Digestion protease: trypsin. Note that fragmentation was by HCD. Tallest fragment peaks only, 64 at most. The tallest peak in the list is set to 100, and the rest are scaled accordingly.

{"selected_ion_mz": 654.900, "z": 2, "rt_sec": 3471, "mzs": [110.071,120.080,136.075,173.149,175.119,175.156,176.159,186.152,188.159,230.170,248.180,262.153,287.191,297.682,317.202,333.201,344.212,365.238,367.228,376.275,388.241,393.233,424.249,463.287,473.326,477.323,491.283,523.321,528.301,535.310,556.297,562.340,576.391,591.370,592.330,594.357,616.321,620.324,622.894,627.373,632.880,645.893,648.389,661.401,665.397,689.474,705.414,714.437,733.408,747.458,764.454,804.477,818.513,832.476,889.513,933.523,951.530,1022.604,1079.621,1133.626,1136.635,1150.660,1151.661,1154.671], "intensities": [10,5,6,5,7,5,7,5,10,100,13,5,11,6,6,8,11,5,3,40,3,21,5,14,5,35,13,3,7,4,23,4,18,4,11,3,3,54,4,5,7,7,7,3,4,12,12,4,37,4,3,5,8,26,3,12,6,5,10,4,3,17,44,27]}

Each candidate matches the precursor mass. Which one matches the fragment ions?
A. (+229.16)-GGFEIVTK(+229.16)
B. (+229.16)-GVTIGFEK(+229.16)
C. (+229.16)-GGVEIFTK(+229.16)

Candidate A. Series b and y, matched ions: 13 for A, 5 for B and 7 for C.

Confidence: 99%
Assigned peaks:
y1	376.275
y2	477.323
y3	576.391
y4	689.474
y5	818.513
y7	1022.604
b1	287.191
b2	344.212
b3	491.283
b4	620.324
b5	733.408
b6	832.476
b7	933.523
a3	463.287
a4	592.330
a5	705.414
a6	804.477
prec-18^2	645.893
imm. F	120.080
whole tag	230.170